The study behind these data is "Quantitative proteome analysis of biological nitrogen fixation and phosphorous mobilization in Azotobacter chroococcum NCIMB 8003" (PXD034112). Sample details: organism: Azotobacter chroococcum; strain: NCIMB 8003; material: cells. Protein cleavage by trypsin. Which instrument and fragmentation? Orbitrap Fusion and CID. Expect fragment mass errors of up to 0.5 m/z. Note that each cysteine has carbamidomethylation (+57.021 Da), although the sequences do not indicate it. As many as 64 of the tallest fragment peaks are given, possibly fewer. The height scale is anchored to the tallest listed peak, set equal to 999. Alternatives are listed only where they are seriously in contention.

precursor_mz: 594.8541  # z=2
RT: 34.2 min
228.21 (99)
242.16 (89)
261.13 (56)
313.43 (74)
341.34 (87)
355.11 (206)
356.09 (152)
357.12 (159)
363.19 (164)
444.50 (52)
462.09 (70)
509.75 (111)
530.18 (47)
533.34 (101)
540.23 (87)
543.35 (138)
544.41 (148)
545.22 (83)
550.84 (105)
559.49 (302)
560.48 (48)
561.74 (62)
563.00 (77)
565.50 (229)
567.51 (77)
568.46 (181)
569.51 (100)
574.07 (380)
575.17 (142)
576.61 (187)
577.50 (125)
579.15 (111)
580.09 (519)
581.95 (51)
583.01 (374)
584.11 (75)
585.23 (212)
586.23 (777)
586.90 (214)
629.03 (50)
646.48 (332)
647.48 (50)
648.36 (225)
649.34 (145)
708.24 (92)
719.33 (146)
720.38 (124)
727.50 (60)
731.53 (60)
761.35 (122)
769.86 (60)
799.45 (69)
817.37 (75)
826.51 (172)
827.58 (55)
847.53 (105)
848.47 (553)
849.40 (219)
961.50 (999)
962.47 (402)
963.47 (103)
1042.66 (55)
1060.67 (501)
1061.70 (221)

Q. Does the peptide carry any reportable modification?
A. No, there is none to report.

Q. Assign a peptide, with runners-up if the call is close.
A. KVLSDLAVSEK
P(correct): 0.99

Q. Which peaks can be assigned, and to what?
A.
228.21,b2
313.43,a3
341.34,b3
363.19,y3
533.34,y5
543.35,b5
586.23,precursor-H2O++
646.48,y6
647.48,y6 isotope
727.50,b7
761.35,y7
826.51,b8
827.58,b8 isotope
848.47,y8
849.40,y8 isotope
961.50,y9
962.47,y9 isotope
1060.67,y10
1061.70,y10 isotope

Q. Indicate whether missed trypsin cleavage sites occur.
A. 1 missed, following K1.

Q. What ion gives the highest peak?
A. Ion y9 is the peak at m/z 961.50: the last 9 residues (LSDLAVSEK), charge 1+.

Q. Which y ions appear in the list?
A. y3, y5, y6, y7, y8, y9 and y10.